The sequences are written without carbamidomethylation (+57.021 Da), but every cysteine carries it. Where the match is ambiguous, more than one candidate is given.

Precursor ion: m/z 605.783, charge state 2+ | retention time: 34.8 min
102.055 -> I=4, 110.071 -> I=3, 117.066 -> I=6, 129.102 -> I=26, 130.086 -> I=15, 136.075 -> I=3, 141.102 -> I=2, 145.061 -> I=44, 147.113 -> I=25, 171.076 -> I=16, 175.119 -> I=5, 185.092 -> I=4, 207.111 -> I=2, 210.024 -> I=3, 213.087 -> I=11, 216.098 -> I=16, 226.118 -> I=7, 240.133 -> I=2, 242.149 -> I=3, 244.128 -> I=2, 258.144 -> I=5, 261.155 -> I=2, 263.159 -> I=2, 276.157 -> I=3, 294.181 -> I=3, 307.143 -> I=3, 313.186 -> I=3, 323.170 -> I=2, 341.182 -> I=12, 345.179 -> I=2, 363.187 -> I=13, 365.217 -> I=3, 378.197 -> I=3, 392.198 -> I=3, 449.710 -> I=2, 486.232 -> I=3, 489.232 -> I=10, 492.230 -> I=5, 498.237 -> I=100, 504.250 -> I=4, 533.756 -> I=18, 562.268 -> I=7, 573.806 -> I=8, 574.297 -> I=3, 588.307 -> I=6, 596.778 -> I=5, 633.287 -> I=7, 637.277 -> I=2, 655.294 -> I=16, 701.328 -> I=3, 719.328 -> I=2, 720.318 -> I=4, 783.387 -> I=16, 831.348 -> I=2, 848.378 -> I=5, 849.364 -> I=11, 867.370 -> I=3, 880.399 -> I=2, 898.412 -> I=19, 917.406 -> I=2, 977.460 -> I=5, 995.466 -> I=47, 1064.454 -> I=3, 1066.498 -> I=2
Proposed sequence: SGAPDKYESEK [near certain]
Monoisotopic mass: 1209.5513 Da
Share of listed intensity explained: 83%
Backbone bonds with an ion: 10 of 10
Organism: Mus musculus
Observed mass: 1209.551 Da
Cleavage: one end was not made by the enzyme
Fragment ions: 498.237: y8(2+) | 995.466: y8 | 145.061: b2 | 129.102: y1-H2O | 147.113: y1 | 898.412: y7 | 533.756: y9(2+) | 783.387: y6 | 655.294: y5 | 216.098: b3 | 130.086: y1-NH3 | 363.187: y3 | 341.182: internal-PDK | 213.087: internal-PD | 489.232: y8-H2O(2+) | 226.118: internal-GAP | 562.268: y10(2+) | 633.287: internal-PDKYE | 117.066: a2 | 492.230: y4 | 596.778: parent-H2O(2+) | 977.460: y8-H2O | 258.144: y2-H2O | 848.378: b8 | 720.318: internal-PDKYES | 185.092: internal-PD-CO | 102.055: E immonium | 1064.454: b10 | 276.157: y2 | 392.198: y6(2+) | 136.075: Y immonium | 701.328: b7-H2O | 345.179: y3-H2O | 831.348: b8-NH3 | 637.277: y5-H2O | 880.399: y7-H2O | 449.710: y7(2+) | 244.128: internal-DK | 1066.498: y9 | 917.406: b9-H2O

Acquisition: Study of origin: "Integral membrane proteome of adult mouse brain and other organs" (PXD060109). The sample comes from Mus musculus. The digesting enzyme was trypsin.